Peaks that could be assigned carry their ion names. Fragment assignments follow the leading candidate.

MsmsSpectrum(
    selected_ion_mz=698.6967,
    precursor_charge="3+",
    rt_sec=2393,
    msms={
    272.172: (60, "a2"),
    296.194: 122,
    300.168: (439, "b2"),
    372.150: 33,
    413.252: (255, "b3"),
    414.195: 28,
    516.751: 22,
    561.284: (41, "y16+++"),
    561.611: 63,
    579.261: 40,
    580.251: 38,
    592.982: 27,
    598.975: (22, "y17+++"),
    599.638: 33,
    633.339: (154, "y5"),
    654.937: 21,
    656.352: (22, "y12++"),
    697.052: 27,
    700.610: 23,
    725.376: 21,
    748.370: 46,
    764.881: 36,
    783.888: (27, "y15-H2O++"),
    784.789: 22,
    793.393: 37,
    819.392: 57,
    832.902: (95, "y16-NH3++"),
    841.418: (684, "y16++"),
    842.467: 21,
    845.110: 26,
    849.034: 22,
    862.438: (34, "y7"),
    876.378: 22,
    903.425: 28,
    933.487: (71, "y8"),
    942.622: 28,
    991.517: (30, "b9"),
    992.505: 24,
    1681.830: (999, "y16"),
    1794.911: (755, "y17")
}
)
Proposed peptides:
1. LWLPGTDHAGIATQMVVER 0.90
Modified residues: none
Chemical formula: C93H148N26O27S
Monoisotopic mass: 2093.0728 Da
Precursor mass error: -2.2 ppm
Explained intensity: 81%
Backbone bonds with an ion: 7 of 18
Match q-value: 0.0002
Order taken from the database: L1-W2, P4-D7, H8-A9, G10-I11, T13-Q14, M15-R19

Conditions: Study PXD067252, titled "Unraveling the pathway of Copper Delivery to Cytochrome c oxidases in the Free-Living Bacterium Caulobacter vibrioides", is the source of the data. In terms of species, the sample is from Caulobacter vibrioides NA1000. Experimental condition: strain: NA1000; material: whole cells. Peptides were generated by digestion with trypsin. Measured on timsTOF Pro.